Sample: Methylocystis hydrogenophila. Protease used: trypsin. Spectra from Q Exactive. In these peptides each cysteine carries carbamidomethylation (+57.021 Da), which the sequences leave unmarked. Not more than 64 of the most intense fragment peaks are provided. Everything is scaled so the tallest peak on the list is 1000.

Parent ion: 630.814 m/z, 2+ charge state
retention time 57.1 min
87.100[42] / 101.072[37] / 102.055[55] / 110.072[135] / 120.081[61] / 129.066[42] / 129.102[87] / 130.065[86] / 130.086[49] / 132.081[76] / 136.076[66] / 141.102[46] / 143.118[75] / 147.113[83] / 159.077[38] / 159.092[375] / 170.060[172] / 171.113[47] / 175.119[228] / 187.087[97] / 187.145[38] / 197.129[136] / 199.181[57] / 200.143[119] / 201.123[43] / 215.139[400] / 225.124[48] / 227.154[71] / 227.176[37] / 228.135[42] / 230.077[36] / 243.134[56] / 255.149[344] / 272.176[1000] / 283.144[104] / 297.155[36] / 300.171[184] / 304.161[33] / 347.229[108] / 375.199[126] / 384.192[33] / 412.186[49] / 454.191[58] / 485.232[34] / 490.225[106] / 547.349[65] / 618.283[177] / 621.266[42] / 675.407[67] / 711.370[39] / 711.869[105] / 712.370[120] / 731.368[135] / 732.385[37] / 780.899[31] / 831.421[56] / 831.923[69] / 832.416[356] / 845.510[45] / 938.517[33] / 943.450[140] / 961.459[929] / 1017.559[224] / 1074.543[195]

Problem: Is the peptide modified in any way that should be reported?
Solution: No reportable modification.

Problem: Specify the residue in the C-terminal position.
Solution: R (arginine).

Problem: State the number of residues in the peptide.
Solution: Residues: 10.

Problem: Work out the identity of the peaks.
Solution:
y1: 175.119
y2: 304.161
y3: 375.199
y4: 490.225
y5: 618.283
y6: 731.368
y7: 832.416
y8: 961.459
y9: 1074.543
b2: 300.171
y8-H2O: 943.450
a2: 272.176
internal-TL-CO: 187.145
internal-TL-H2O: 197.129
internal-TL: 215.139
internal-IE-H2O: 225.124
internal-IE: 243.134
immonium Q: 101.072
immonium E: 102.055
immonium W: 159.092

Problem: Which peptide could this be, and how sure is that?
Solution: WIETLQDAER
ID confidence: 99%
Alternatives: none

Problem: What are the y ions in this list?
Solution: y1, y2, y3, y4, y5, y6, y7, y8 and y9.

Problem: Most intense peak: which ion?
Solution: The ion a2 gives the peak at m/z 272.176; it corresponds to the first 2 residues (WI), charge 1+, minus CO.

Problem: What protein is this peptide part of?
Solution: Cation:proton antiporter (F7D13_05560, A0ABX6EFG1, Methylocystis rosea), residues 420 to 429.

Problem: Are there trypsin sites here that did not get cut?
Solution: The peptide contains none.